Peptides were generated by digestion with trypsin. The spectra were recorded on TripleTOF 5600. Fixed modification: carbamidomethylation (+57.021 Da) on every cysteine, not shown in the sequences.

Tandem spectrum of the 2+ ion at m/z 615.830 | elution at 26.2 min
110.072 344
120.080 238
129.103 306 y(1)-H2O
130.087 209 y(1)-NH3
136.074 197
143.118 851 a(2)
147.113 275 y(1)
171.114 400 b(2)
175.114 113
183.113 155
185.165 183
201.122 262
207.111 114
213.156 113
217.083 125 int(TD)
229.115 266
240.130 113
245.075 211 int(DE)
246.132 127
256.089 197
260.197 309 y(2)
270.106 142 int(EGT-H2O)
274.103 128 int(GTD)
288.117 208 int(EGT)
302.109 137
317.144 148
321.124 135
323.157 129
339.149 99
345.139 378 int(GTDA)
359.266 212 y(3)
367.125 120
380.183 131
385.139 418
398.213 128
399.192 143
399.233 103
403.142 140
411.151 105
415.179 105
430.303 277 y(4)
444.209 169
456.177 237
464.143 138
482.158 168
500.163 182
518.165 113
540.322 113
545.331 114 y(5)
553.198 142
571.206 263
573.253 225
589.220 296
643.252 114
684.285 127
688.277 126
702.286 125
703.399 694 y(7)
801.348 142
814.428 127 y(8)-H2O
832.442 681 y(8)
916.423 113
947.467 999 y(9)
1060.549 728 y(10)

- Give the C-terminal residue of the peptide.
  Lysine (K).

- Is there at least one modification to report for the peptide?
  Nope.

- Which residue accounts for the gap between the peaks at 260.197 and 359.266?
  The distance between the peaks is 99.069, which fits the residue mass of valine (V), 99.068.

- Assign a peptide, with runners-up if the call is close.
  AVLDEGTDAVIK
P(correct): 0.99